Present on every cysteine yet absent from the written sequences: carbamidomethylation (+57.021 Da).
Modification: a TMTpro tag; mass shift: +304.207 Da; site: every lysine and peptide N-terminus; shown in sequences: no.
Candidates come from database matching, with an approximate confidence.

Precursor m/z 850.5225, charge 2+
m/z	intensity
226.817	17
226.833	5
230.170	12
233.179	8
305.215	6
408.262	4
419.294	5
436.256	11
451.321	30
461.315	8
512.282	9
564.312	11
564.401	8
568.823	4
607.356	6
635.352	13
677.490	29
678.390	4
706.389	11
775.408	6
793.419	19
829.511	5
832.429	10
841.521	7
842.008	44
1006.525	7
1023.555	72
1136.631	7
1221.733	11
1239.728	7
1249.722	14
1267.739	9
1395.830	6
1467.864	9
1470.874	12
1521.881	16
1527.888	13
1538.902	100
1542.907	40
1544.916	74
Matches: {"RYAGVGDIIK": "90%"}
Chemical formula: C65[13C]14H132N16[15N]4O20 | Calculated monoisotopic mass: 1699.0278 Da | Precursor mass error: +1.6 ppm | Share of listed intensity explained: 39% | Bond coverage: 4 of 9 | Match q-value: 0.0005 | Precursor neutral mass: 1699.030 Da | Order not fixed by the main ion series: Y2-D7
Fragment annotation: y1+ 451.321; y2+ 564.401; y3+ 677.490; y9+ 1239.728; b1+ 461.315; b7+ 1023.555; b7++ 512.282; b8+ 1136.631; b8++ 568.823; b9+ 1249.722; b2-NH3+ 607.356; b3-NH3+ 678.390; b7-NH3+ 1006.525; a9+ 1221.733; prec-H2O++ 841.521; prec-NH3++ 842.008; tag ion 305.215

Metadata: The proteins were cleaved with trypsin. Acquisition instrument: Orbitrap Fusion Lumos.